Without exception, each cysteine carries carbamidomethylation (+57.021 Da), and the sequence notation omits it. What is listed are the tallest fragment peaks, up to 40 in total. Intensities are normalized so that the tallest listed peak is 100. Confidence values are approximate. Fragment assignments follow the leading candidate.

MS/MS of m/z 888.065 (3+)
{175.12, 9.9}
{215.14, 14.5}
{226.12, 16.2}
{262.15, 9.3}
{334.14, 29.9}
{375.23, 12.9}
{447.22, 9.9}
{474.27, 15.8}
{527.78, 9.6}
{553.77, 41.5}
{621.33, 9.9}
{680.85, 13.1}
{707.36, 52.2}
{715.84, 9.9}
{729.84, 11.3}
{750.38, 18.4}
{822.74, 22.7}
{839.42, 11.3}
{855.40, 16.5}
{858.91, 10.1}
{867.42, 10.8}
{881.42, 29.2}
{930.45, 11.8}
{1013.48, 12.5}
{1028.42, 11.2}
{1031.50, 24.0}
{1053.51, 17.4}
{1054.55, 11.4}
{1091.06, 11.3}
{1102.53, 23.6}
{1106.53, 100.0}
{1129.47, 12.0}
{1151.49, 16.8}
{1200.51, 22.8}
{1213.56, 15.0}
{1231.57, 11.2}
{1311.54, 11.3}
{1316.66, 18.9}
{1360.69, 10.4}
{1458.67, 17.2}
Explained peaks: none made
Hits: no peptide assigned

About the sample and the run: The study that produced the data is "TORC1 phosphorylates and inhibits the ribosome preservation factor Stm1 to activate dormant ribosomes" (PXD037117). Species listed for the study: Saccharomyces cerevisiae and Homo sapiens. Sample details: extract: phosphopeptides (Fe(III)-IMAC enrichment). Acquisition instrument: Orbitrap Fusion Lumos.